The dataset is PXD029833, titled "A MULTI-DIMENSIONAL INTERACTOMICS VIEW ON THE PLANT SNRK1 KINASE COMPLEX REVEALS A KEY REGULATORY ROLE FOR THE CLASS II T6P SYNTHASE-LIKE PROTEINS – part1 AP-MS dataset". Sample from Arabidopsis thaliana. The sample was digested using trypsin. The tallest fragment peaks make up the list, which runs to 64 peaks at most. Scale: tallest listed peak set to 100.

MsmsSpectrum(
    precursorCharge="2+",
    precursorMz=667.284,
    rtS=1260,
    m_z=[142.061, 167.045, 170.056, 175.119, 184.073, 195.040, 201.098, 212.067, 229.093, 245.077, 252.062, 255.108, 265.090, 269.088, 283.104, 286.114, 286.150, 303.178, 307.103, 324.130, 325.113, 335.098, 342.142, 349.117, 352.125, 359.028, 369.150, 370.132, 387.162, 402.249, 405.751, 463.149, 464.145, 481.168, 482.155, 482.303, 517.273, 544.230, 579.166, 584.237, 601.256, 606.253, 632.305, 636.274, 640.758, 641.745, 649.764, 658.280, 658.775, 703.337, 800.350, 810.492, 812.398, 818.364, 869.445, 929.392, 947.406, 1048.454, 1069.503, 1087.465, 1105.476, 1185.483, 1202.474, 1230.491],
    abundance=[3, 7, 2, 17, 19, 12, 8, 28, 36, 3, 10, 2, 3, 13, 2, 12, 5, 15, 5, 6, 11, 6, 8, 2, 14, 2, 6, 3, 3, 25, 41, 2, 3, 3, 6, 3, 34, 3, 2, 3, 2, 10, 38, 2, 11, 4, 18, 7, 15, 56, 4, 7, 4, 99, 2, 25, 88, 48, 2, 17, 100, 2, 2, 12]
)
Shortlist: {"NNGTEDADDVQR": "99%"}
Modifications: none | Formula: C50H80N18O25 | Intensity explained: 73% | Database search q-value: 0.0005 | Precursor neutral mass: 1332.553 Da | Order not shown by the fragments: none
Assignments:
| m/z | ion |
|---|---|
| 175.119 | y1 +R |
| 303.178 | y2 +Q |
| 402.249 | y3 +V |
| 517.273 | y4 +D |
| 632.305 | y5 +D |
| 703.337 | y6 +A |
| 818.364 | y7 +D |
| 947.406 | y8 +E |
| 1048.454 | y9 +T |
| 1105.476 | y10 +G |
| 229.093 | b2 +NN |
| 286.114 | b3 +G |
| 387.162 | b4 +T |
| 286.150 | y2-NH3 |
| 800.350 | y7-H2O |
| 929.392 | y8-H2O |
| 1087.465 | y10-H2O |
| 601.256 | y11-H2O++ |
| 212.067 | b2-NH3 |
| 269.088 | b3-NH3 |
| 369.150 | b4-H2O |
| 370.132 | b4-NH3 |
| 201.098 | a2 |
| 658.280 | prec-H2O++ |
| 658.775 | prec-NH3++ |
| 245.077 | int. ED |